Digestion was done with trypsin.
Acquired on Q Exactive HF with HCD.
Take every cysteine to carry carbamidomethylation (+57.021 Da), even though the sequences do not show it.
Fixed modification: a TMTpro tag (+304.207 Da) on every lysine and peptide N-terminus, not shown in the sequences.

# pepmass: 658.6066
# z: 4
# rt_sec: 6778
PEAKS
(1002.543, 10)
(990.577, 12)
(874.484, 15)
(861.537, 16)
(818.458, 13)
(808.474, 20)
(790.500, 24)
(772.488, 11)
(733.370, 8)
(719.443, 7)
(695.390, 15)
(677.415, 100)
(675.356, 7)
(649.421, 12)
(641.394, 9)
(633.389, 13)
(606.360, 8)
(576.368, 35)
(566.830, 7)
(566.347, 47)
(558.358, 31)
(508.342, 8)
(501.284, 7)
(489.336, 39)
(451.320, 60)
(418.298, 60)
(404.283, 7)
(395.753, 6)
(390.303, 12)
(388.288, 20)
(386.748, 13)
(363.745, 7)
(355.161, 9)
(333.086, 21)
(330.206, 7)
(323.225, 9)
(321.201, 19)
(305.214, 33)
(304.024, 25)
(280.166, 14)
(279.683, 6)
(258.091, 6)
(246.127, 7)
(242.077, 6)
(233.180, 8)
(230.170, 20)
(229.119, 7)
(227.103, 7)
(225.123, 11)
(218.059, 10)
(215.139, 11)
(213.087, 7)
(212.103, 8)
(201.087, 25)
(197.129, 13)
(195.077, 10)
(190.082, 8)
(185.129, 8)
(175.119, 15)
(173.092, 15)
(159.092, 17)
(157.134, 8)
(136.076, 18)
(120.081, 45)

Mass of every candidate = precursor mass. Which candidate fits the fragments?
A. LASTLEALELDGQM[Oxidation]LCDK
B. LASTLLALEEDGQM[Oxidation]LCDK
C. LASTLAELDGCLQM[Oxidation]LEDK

Answer: C
Ion matches (b and y): 8 for A, 7 for B and 11 for C.

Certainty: 90%
Ion assignments: 451.320 [y1 +K] | 566.347 [y2 +D] | 695.390 [y3 +E] | 808.474 [y4 +L] | 418.298 [b1 +L] | 489.336 [b2 +A] | 576.368 [b3 +S] | 677.415 [b4 +T] | 790.500 [b5 +L] | 861.537 [b6 +A] | 990.577 [b7 +E] | 558.358 [b3-H2O] | 772.488 [b5-H2O] | 390.303 [a1] | 649.421 [a4] | 157.134 [internal LA-CO] | 173.092 [internal AE-CO] | 185.129 [internal LA] | 197.129 [internal TL-H2O] | 201.087 [internal AE] | 215.139 [internal TL] | 218.059 [internal GC] | 229.119 [internal LD] | 333.086 [internal DGC] | 305.214 [cleaved tag]